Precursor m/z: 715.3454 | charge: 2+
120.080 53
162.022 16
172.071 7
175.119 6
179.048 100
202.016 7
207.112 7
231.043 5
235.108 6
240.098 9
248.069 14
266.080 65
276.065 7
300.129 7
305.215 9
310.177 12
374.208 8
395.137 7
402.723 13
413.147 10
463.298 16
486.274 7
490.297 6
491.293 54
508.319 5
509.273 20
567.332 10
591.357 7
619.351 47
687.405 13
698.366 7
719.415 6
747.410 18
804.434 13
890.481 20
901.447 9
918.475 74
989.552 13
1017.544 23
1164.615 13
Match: (tmtpro)-WQQGNVFSC(cam)
Conf.: 99%
Mods: a TMTpro tag on the N-terminus and carbamidomethylation on C9; Calculated monoisotopic mass: 1428.6781 Da; Precursor error: -1.3 ppm; Specificity: one end was not made by the enzyme; Stretches of unproven order: none
Identified fragments:
* 179.048 = y1
* 918.475 = b5
* 266.080 = y2
* 491.293 = b1
* 120.080 = immonium F
* 619.351 = b2
* 1017.544 = b6
* 890.481 = a5
* 747.410 = b3
* 463.298 = a1
* 248.069 = y2-H2O
* 989.552 = a6
* 1164.615 = b7
* 804.434 = b4
* 413.147 = y3
* 305.215 = cleaved tag
* 901.447 = b5-NH3
* 172.071 = int. GN
* 207.112 = int. FS-CO
* 591.357 = a2
* 300.129 = int. QGN
* 395.137 = y3-H2O
* 235.108 = int. FS
* 719.415 = a3

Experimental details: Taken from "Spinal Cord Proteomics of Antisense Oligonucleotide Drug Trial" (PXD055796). Source organism: Homo sapiens. Recorded for this sample: run type: fraction series; material: spinal cord tissue; extract: high-pH reversed-phase peptide fraction; fraction: 87. Proteolysis: trypsin. Acquired on Orbitrap Astral with HCD.